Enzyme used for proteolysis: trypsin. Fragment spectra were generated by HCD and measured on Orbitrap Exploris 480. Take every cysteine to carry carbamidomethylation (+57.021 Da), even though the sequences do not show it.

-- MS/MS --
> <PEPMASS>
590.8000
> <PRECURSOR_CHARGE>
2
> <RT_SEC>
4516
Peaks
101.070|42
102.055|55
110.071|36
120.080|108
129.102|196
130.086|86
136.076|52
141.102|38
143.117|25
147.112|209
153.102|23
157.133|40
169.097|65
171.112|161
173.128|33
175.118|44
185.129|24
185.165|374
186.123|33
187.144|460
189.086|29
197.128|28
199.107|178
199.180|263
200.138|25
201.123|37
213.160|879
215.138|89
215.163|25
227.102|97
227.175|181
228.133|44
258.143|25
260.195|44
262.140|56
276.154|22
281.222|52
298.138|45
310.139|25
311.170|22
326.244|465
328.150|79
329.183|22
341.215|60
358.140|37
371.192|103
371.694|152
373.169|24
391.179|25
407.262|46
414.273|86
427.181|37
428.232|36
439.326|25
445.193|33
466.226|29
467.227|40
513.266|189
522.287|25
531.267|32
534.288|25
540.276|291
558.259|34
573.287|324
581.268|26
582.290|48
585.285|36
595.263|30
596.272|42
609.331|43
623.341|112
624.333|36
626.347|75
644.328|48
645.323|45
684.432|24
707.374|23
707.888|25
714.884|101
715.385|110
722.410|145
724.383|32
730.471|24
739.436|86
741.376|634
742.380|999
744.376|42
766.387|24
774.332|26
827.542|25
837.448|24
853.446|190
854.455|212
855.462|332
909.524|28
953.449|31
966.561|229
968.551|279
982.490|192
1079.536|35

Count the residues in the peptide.
Residues: 10.

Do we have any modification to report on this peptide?
No, none to report.

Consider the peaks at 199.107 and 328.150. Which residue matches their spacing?
gap=129.043; residue=glutamate (E); residue mass=129.043

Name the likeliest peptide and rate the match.
TPEMVTDFIK, probability 99%

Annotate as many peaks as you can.
102.055: imm(E)
120.080: imm(F)
129.102: y_1-H2O
130.086: y_1-NH3
147.112: y_1
171.112: a_2
199.107: b_2
260.195: y_2
310.139: b_3-H2O
328.150: b_3
407.262: y_3
522.287: y_4
531.267: y_9-H2O++
540.276: y_9++
558.259: b_5
582.290: prec-NH3++
623.341: y_5
722.410: y_6
774.332: b_7
853.446: y_7
982.490: y_8
1079.536: y_9
Looks chimeric with: VLILPAPAEEK (2+, m/z 590.35): b_2 213.160, y_2 276.154, b_3 326.244, b_4 439.326, y_5 573.287, y_6 644.328, y_7 741.376, y_8 854.455